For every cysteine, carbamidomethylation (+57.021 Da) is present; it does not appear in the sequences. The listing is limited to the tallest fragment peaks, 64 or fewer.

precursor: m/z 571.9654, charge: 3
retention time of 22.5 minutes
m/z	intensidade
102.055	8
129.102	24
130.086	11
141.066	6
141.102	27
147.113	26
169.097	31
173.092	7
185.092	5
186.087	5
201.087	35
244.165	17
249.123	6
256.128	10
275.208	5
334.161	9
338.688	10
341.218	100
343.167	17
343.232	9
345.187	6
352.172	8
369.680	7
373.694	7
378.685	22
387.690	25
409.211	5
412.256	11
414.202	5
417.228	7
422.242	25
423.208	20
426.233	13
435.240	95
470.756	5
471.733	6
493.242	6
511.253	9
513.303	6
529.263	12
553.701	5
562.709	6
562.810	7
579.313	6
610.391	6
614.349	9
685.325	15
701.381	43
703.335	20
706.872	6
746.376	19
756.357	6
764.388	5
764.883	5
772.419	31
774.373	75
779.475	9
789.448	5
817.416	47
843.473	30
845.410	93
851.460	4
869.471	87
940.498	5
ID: TSRPSSSAAPASTTAPPK
Estimated confidence: 99%
PTMs: none | Precursor error: +2.9 ppm | Share of listed intensity explained: 79% | Cleavages seen: 12 of 17 | Protein match: Translation initiation factor IF-2, chloroplastic (AXG93_2189s1110, A0A176WQT9) | Taxon: Marchantia polymorpha | Observed mass: 1712.874 Da | Stretches of unproven order: T1-R3, P4-S7
Assignments: 129.102 = y1-H2O, 130.086 = y1-NH3, 141.102 = int(AP-CO), 147.113 = y1, 169.097 = int(AP), 173.092 = int(TA), 185.092 = int(PS), 244.165 = y2, 256.128 = int(PAS), 341.218 = y3, 343.167 = b7-H2O^2, 345.187 = b3, 352.172 = b7^2, 378.685 = b8-H2O^2, 387.690 = b8^2, 412.256 = y4, 414.202 = b9-H2O^2, 423.208 = b9^2, 426.233 = y9-H2O^2, 435.240 = y9^2, 470.756 = y10^2, 471.733 = b10^2, 513.303 = y5, 529.263 = int(PASTTA), 614.349 = y6, 685.325 = b7-H2O, 701.381 = y7, 703.335 = b7, 746.376 = a8, 756.357 = b8-H2O, 772.419 = y8, 774.373 = b8, 817.416 = a9, 845.410 = b9, 851.460 = y9-H2O, 869.471 = y9

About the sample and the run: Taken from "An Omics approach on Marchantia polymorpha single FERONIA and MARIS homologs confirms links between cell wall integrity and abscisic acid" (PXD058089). Source species: Marchantia polymorpha. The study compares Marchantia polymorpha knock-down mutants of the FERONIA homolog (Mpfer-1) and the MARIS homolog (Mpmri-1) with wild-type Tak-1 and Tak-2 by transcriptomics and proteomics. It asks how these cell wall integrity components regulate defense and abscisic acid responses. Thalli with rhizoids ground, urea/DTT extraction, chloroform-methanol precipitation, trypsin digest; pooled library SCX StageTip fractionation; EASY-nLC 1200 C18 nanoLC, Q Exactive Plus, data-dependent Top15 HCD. Sample conditions: run type: fraction series; material: thallus with rhizoids; pooled conditions: Tak-1, Tak-2, Mpfer-1, Mpmri-1; extract: strong cation exchange fractionation; fraction: SCX fraction 6. Enzyme used for proteolysis: trypsin. The fragmentation method was HCD, and the measurements were made on Q Exactive Plus.